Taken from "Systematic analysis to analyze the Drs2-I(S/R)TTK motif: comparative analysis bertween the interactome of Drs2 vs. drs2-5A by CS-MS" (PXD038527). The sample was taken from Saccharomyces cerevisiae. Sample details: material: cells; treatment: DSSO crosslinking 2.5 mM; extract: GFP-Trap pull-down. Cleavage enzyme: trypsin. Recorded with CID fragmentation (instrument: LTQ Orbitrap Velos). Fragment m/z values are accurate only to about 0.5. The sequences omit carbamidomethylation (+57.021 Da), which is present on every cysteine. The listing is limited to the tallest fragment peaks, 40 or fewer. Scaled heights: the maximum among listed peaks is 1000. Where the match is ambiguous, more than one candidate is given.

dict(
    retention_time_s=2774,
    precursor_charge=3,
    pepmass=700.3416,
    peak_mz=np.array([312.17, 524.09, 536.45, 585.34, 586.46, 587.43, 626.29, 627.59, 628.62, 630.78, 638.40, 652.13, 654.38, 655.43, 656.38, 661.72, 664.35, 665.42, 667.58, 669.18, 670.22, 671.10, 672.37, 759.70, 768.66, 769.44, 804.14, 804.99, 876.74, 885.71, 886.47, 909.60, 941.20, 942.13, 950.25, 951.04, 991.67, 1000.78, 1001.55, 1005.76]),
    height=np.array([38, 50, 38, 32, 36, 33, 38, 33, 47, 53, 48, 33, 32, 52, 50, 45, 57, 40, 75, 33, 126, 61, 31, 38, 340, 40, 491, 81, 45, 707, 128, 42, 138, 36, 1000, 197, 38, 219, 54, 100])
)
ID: VTEYACDTIHSNYLTIAK
Assignment confidence: 99%
Mods: only the fixed ones
Theoretical neutral mass: 2098.0041 Da
Precursor error: -0.5 ppm
Bond coverage: 6 of 17
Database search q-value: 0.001
Protein: Ubiquitin carboxyl-terminal hydrolase 14 (UBP14, P38237)
Position in protein: 63-80
Species: Saccharomyces cerevisiae
Observed mass: 2098.003 Da
Residues the ladder does not order: C6-H10, S11-K18
Matched peaks:
y16++: 950.25
y15++: 885.71
y14++: 804.14
y13++: 768.66
y17++: 1000.78
y16-H2O++ or b16++: 941.20
y8+: 909.60
b3-H2O+: 312.17